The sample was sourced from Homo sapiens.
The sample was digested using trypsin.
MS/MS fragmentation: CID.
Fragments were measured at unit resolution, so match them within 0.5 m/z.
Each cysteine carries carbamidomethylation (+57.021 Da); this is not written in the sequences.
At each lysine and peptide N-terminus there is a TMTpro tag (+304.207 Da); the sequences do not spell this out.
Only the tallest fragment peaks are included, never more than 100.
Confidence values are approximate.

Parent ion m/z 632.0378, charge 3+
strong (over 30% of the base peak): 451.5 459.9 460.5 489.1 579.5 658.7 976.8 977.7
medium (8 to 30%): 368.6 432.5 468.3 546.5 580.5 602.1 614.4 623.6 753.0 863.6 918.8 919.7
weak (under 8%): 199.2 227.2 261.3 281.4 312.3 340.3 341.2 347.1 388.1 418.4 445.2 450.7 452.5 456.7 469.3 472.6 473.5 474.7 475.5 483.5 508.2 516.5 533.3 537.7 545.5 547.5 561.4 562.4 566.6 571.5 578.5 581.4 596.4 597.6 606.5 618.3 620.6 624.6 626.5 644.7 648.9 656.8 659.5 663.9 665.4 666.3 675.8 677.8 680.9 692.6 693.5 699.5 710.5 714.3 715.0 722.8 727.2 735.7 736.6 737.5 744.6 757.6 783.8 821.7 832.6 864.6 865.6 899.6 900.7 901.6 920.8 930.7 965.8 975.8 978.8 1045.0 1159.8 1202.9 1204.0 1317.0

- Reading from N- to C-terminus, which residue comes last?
  Lysine, K.

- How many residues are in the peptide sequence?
  11 residues.

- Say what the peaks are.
  451.5 y1 +K, 579.5 y2 +Q, 692.6 y3 +I, 918.8 y5 +PE, 459.9 y5^2+, 516.5 y6^2+ +I, 475.5 b2 +AV, 606.5 b3 +M, 368.6 b4^2+ +E, 863.6 b5 +Q, 432.5 b5^2+, 976.8 b6 +I, 489.1 b6^2+, 537.7 b7^2+ +P, 1202.9 b8 +E, 602.1 b8^2+, 658.7 b9^2+ +I, 722.8 b10^2+ +Q, 562.4 y2-NH3, 571.5 y7-H2O^2+, 452.5 y1 13C, 693.5 y3 13C, 864.6 b5 13C, 919.7 y5 13C, 977.7 b6 13C, 1204.0 b8 13C

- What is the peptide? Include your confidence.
  - AVMEQIPEIQK | confident, 99%

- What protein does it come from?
  Exportin-5 (XPO5, Q9HAV4), residues 1113 to 1123.